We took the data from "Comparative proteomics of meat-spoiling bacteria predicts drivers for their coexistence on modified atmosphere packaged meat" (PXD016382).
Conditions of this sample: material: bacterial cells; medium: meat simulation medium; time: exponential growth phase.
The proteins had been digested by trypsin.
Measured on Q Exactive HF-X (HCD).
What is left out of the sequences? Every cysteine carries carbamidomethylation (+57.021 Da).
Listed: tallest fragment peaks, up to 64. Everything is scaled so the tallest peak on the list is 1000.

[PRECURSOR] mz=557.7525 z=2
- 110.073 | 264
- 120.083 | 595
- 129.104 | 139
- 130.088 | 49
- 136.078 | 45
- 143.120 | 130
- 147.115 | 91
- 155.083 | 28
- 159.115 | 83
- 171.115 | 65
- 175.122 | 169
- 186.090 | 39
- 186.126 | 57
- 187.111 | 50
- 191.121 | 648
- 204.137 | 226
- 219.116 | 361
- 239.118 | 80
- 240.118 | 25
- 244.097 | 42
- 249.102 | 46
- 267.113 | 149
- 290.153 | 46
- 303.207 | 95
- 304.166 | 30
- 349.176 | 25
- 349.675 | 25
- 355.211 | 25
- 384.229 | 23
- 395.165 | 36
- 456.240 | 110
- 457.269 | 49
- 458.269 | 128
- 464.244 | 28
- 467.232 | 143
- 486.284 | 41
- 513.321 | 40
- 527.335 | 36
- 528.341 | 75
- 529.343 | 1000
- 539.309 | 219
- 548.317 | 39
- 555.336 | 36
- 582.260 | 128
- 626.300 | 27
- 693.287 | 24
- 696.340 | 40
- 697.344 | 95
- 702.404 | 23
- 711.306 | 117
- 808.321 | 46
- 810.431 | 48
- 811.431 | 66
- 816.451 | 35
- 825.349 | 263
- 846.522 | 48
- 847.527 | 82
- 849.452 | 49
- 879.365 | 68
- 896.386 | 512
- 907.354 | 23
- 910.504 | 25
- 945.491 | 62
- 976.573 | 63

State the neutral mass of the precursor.
It is 1113.490 Da, since (m/z − 1.00728) × 2 gives that value.

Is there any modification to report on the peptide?
No, nothing to report.

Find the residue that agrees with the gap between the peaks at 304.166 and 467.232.
The gap amounts to 163.066; the matching residue is tyrosine (Y) at residue mass 163.063.

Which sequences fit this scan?
1. AFANEDYER (0.99)

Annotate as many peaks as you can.
120.083 = imm F, 136.078 = imm Y, 175.122 = y1, 186.090 = internal AN, 191.121 = a2, 219.116 = b2, 244.097 = internal NE, 290.153 = b3, 304.166 = y2, 467.232 = y3, 582.260 = y4, 693.287 = y5-H2O, 711.306 = y5, 808.321 = y6-NH3, 825.349 = y6, 879.365 = y7-NH3, 896.386 = y7
Looks chimeric with: AVENFVTHAK [z=2] - 147.115 = y1, 171.115 = b2, 555.336 = y5, 702.404 = y6, 816.451 = y7, 945.491 = y8